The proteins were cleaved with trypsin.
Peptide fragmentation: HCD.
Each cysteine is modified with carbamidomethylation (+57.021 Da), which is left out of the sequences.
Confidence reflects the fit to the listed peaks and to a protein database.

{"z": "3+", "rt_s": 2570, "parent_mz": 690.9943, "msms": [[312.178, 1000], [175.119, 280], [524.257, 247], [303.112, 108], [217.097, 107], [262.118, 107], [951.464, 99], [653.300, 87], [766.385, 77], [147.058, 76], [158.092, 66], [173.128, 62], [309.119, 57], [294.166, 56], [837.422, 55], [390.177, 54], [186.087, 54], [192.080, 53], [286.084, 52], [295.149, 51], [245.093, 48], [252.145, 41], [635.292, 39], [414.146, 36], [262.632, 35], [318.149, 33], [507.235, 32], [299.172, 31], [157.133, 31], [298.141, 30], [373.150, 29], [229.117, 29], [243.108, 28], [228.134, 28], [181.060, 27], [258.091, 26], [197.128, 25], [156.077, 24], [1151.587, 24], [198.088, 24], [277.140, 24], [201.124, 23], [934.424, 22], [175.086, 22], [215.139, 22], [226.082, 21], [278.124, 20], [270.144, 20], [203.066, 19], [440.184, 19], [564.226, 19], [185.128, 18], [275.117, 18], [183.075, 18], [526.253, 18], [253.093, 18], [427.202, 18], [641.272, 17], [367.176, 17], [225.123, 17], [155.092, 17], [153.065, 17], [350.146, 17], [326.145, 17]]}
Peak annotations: 175.119 y1 +R, 312.178 y2 +H, 427.202 y3 +D, 524.257 y4 +P, 262.632 y4^2, 653.300 y5 +E, 766.385 y6 +L, 837.422 y7 +A, 951.464 y8 +N, 262.118 b2 +FN, 390.177 b3 +Q, 158.092 y1-NH3, 294.166 y2-H2O, 295.149 y2-NH3, 507.235 y4-NH3, 635.292 y5-H2O, 318.149 y5-H2O^2, 245.093 b2-NH3, 373.150 b3-NH3, 157.133 int(AL-CO), 185.128 int(AL), 186.087 int(NA), 197.128 int(TI-H2O), 201.124 int(LD-CO), 215.139 int(TI), 228.134 int(IN), 229.117 int(LD), 243.108 int(NQ), 253.093 int(DH), 299.172 int(INA), 350.146 int(PDH)
First choice: FNQCQLDTINALEPDHR
Est. probability: 99%
Competing matches: -
Chemical formula: C87H135N27O30S
Calculated mass: 2069.9589 Da
Backbone bonds with an ion: 10 of 16
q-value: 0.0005
Observed mass: 2069.961 Da
Order not fixed by the main ion series: F1-N2, C4-I9